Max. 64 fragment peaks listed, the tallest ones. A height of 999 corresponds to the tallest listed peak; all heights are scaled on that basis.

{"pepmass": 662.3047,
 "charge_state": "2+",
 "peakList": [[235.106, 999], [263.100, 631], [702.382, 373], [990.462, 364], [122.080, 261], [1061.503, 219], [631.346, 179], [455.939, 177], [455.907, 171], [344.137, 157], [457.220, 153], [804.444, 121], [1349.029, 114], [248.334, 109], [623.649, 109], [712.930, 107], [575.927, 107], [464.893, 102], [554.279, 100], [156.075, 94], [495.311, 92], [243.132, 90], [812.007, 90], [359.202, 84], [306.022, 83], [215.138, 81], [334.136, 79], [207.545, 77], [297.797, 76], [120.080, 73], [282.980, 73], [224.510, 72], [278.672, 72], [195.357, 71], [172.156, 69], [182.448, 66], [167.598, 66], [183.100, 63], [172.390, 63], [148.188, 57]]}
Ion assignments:
m/z 156.075: y1
m/z 344.137: y3
m/z 457.220: y4
m/z 990.462: y9
m/z 1061.503: y10
m/z 263.100: b2
m/z 334.136: b3
m/z 235.106: a2
m/z 215.138: internal EL-CO
m/z 243.132: internal EL
m/z 120.080: imm F
Best match: DFASGFELLGMH (prob. 0.80)

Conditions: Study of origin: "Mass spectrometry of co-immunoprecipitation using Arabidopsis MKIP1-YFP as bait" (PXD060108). The sample was obtained from Arabidopsis thaliana. Soluble leaf proteins immunoprecipitated with anti-YFP µMACS beads; TCA precipitation, microwave trypsin digestion, optional Phoenix cleanup; nanoAcquity C18 90-min gradient, Q Exactive DDA top12 HCD; MaxQuant. The sample: strain: Col-0; extract: anti-YFP co-immunoprecipitate. enzyme=trypsin. Mass spectrometer: Q Exactive. Multiply charged fragments may be listed at their singly charged m/z, since the data were charge-deconvoluted.